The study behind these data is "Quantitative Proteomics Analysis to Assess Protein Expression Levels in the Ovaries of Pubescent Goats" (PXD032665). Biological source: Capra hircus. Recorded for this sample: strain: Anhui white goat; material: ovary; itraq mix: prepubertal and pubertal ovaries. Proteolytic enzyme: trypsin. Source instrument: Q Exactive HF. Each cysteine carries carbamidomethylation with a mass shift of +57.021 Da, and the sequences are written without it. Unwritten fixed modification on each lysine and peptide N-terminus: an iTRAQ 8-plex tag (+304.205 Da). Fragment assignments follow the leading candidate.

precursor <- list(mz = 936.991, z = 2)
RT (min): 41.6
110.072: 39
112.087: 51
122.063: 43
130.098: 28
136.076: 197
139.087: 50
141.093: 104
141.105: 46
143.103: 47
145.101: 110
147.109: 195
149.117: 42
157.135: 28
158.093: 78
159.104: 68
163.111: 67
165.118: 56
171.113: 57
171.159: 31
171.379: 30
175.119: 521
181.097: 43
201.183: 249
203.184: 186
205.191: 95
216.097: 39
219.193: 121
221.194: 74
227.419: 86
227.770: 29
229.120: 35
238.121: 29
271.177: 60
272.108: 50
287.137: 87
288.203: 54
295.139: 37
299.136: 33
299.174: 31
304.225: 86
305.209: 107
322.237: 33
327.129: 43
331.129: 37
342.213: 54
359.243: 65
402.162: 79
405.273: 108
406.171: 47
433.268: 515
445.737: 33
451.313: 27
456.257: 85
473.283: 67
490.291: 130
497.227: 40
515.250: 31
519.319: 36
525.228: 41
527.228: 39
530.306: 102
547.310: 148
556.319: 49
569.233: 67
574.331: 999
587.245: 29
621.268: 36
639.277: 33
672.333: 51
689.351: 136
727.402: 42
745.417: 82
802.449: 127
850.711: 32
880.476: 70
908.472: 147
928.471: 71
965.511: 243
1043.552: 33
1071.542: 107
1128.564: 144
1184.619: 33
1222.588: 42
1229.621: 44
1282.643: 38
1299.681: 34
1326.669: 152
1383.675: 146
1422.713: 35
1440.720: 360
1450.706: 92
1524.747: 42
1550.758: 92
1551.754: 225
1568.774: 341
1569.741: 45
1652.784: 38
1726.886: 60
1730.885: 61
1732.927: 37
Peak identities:
m/z 574.331: y5
m/z 175.119: y1
m/z 433.268: b1
m/z 1440.720: y13
m/z 1568.774: b12-NH3
m/z 965.511: y8
m/z 136.076: imm(Y)
m/z 1326.669: y11
m/z 547.310: b3
m/z 908.472: b6
m/z 1383.675: y12
m/z 1128.564: y9
m/z 689.351: y6
m/z 490.291: b2
m/z 802.449: y7
m/z 405.273: a1
m/z 1071.542: b7
m/z 287.137: internal TNA
m/z 456.257: y4-NH3
m/z 745.417: b5
m/z 402.162: internal DTNA
m/z 158.093: y1-NH3
m/z 928.471: p-NH3^2
m/z 473.283: y4
m/z 359.243: y3
m/z 271.177: y2-NH3
m/z 342.213: y3-NH3
m/z 288.203: y2
m/z 112.087: imm(R-NH3)
m/z 672.333: y6-NH3
m/z 556.319: y5-H2O
m/z 1229.621: y10
m/z 727.402: b5-H2O
m/z 216.097: internal TN
m/z 1282.643: b9-NH3
m/z 519.319: a3
m/z 1422.713: y13-H2O
m/z 229.120: internal ID
m/z 1043.552: a7
m/z 1184.619: b8
m/z 299.174: internal NAL
Proposed sequence: QGGPTYYIDTNALR [0.99]
Molecular formula: C76[13C]7H129N22[15N]O26
Calculated mass: 1871.9684 Da
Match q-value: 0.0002
Protein's organism: Capra hircus
Order taken from the database: none